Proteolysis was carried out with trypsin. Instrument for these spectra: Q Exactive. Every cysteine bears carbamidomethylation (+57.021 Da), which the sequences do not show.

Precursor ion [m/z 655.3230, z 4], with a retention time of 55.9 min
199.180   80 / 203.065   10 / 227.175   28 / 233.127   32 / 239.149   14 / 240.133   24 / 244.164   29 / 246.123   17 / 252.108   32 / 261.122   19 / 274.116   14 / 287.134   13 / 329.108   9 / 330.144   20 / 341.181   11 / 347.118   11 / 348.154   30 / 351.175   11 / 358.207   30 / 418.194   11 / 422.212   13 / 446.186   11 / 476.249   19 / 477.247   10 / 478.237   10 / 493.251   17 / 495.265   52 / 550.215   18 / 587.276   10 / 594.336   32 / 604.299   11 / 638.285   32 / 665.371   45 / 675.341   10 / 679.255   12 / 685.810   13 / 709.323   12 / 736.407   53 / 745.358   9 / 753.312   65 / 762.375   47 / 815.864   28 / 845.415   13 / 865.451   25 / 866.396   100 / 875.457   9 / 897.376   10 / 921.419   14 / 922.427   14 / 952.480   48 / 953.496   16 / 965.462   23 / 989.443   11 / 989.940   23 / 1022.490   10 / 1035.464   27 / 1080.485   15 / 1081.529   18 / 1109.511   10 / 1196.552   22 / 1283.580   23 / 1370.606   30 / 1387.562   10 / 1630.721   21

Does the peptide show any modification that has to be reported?
Negative.

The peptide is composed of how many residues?
It contains 24 residues.

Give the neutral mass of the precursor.
Mass (neutral) 2617.263 Da, computed as (m/z − 1.00728) × 4.

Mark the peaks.
244.164: y2; 358.207: y3; 495.265: y4; 594.336: y5; 665.371: y6; 736.407: y7; 865.451: y8; 952.480: y9; 1081.529: y10; 1196.552: y11; 1283.580: y12; 1370.606: y13; 685.810: y13^2; 1630.721: y15; 815.864: y15^2; 989.443: y18^2; 227.175: b2; 341.181: y3-17; 478.237: y4-17; 199.180: a2; 203.065: int(SD); 233.127: int(YP-28); 252.108: int(HN); 261.122: int(YP); 287.134: int(SAQ); 330.144: int(PSY-18); 348.154: int(PSY); 351.175: int(VHN); 422.212: int(AVHN); 476.249: int(KPSY); 550.215: int(PYSSD); 679.255: int(PYSSDE); 989.940: y18^2 M+1

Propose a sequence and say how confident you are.
ILSAQKPSYPYSSDESEAAVHNPK
Conf.: 0.99
Other candidates: none found
Looks chimeric with: GSSDVIDYNGER, charge 2, m/z 656.29; its peaks: 347.118: b4; 446.186: b5; 638.285: y5; 753.312: y6; 866.396: y7; 965.462: y8; 1080.485: y9